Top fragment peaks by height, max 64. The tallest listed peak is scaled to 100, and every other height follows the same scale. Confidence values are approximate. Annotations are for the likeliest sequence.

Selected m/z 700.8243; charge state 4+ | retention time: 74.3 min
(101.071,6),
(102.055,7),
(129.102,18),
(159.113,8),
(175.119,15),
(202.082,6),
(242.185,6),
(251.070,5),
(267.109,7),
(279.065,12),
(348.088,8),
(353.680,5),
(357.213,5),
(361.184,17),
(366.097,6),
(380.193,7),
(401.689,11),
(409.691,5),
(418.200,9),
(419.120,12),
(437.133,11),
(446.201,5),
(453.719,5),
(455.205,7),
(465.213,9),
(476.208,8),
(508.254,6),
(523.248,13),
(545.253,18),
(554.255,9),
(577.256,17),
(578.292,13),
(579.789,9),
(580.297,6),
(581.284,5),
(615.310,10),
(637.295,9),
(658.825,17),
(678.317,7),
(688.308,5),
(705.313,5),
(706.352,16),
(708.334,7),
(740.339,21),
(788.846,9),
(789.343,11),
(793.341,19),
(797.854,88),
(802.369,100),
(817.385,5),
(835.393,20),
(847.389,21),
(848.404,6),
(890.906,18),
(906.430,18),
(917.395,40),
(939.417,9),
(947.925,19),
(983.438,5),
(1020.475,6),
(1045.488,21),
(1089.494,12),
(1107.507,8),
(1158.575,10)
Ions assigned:
y1 175.119
y3 361.184
y4 476.208
y5 577.256
y6 705.313
y7 802.369
y7 2+ 401.689
y8 917.395
y9 1045.488
y9 2+ 523.248
y10 1158.575
y10 2+ 579.789
y11 2+ 615.310
y12 2+ 658.825
y13 2+ 740.339
y14 2+ 797.854
y15 2+ 847.389
y16 2+ 890.906
y17 2+ 947.925
y18 2+ 983.438
b4 465.213
b5 578.292
b6 706.352
b6 2+ 353.680
b7 835.393
b7 2+ 418.200
b8 906.430
b8 2+ 453.719
b9 1020.475
b10 1107.507
b10 2+ 554.255
y14-H2O 2+ 788.846
y14-NH3 2+ 789.343
y17-NH3 2+ 939.417
b7-H2O 817.385
b7-NH3 2+ 409.691
b10-H2O 1089.494
b10-H2O 2+ 545.253
int NS 202.082
int LK 242.185
int M[Dioxidation]S 251.070
int HE 267.109
int DM[Dioxidation] 279.065
int DM[Dioxidation]S-H2O 348.088
int LKD 357.213
int DM[Dioxidation]S 366.097
int HEI 380.193
int DM[Dioxidation]SA 437.133
int HEIQ 508.254
Imm-Q 101.071
Imm-E 102.055
Likeliest peptide: TPHEIQEANSVDM[Dioxidation]SALKDPQTDADR, probability 90%
PTMs: dioxidation on M13 | Share of listed intensity explained: 87% | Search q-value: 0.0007 | Organism: Saccharomyces cerevisiae | Observed mass: 2799.268 Da | Residues the ladder does not order: T1-E4, A23-D24

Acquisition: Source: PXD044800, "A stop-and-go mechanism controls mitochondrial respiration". This sample is of Saccharomyces cerevisiae origin. The study asks how assembly of respiratory complex IV and ATP synthase (complex V) is coordinated in yeast mitochondria, identifying the protein Mra1 as a brake on complex IV assembly. Mitochondria from wild-type and knockout yeast were analysed by complexome profiling (blue-native gel slices) and by differential label-free proteomics of triplicate mitochondrial preparations. Recorded for this sample: material: mitochondria. Proteins were cut into peptides with trypsin. Tandem mass spectra were obtained on Orbitrap Exploris 480.